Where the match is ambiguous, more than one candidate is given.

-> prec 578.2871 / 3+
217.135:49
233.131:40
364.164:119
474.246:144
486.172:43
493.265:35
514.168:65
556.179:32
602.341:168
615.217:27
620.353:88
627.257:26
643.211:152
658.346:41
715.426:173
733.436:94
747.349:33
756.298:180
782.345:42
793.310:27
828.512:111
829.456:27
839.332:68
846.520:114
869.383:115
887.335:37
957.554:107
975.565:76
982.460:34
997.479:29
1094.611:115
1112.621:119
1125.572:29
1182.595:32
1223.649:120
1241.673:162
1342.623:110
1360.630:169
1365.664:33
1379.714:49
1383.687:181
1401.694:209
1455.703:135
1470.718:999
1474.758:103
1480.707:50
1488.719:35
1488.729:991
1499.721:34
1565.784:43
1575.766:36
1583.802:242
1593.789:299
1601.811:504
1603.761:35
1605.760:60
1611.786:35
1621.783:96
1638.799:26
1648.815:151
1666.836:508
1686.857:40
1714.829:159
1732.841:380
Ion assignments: 364.16 y3 +GC[Carbamidomethyl]K | 620.35 y5 +KK | 733.44 y6 +L | 846.52 y7 +L | 975.57 y8 +E | 1112.62 y9 +H | 1241.67 y10 +E | 1401.69 y11 +C[Carbamidomethyl] | 1488.73 y12 +S | 1601.81 y13 +L | 887.34 b7 | 474.25 y4-H2O | 957.55 y8-H2O | 1094.61 y9-H2O | 1223.65 y10-H2O | 1383.69 y11-H2O | 1470.72 y12-H2O | 1583.80 y13-H2O | 217.14 a2 | 1732.84 p | 514.17 internal SC[Carbamidomethyl]EH | 556.18 internal C[Carbamidomethyl]EHE
Putative peptide: MLSC[Carbamidomethyl]EHELLKKGC[Carbamidomethyl]K
Confidence in the match: 99%
Precursor mass error: -4.4 ppm | Bonds covered: 10 of 13 | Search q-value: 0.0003 | Protein: Cysteine-rich secretory protein 1 (Crisp1, Q03401) | Position in protein: 221-234 | Measured neutral mass: 1731.839 Da

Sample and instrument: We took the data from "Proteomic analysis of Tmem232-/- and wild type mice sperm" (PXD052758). Organism: Mus musculus. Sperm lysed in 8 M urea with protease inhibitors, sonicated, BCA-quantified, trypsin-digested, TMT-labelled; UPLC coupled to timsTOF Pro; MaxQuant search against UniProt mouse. Sample conditions: material: sperm from caudal epididymis; time: 8 weeks old; multiplexed genotypes: Tmem232 knockout and wild type. Peptides were produced with trypsin as the protease. Which instrument? timsTOF Pro. Peaks come from MaxQuant's processed lists, in which most multiply charged fragments are given as 1+.